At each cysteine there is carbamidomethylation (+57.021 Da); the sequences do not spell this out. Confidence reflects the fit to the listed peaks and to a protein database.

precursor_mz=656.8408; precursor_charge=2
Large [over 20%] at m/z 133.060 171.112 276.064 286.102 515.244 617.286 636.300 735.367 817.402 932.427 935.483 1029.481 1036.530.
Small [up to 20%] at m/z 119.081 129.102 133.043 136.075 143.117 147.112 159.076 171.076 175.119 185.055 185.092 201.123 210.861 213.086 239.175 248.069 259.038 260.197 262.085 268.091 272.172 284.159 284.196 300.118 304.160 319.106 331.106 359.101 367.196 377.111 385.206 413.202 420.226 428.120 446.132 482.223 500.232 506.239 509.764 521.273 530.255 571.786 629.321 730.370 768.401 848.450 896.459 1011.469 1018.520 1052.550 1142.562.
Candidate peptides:
* AVIPDSLSPEER - near certain, 99%
Modifications: none
Formula: C56H93N15O21
Theoretical neutral mass: 1311.6670 Da
Precursor error: +0.0 ppm
Share of listed intensity explained: 51%
Interpreted peaks:
y9: 1029.48
b2: 171.11
y9²⁺: 515.24
y7: 817.40
y5: 617.29
y8: 932.43
y4: 530.26
a2: 143.12
internal PD: 213.09
internal PDS: 300.12
internal SP: 185.09
y9-H2O²⁺: 506.24
y6: 730.37
y10²⁺: 571.79
y2: 304.16
y1: 175.12
b3: 284.20
internal PDSLS: 500.23
internal SLSP: 385.21
internal IPDS: 413.20
y10: 1142.56
internal SL: 201.12
y9-H2O: 1011.47
Probably mixed in: DCTSLVDTCLK, charge 2, m/z 656.30; its peaks: y1 147.11, y2 260.20, b2 276.06, b3 377.11, y3 420.23, y4 521.27, y5 636.30, y6 735.37, y7 848.45, y8 935.48, y9 1036.53

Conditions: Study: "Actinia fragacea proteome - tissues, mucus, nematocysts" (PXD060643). The sample under study is from Actinia fragacea. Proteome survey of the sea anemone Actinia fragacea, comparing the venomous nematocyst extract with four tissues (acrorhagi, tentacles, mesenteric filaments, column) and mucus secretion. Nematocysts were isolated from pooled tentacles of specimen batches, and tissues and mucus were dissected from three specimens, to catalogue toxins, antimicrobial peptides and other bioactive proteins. Conditions of this sample: material: nematocysts; extract: SDT buffer protein extract, trypsin digest. The digest was prepared with trypsin. Instrument of acquisition: Q Exactive HF.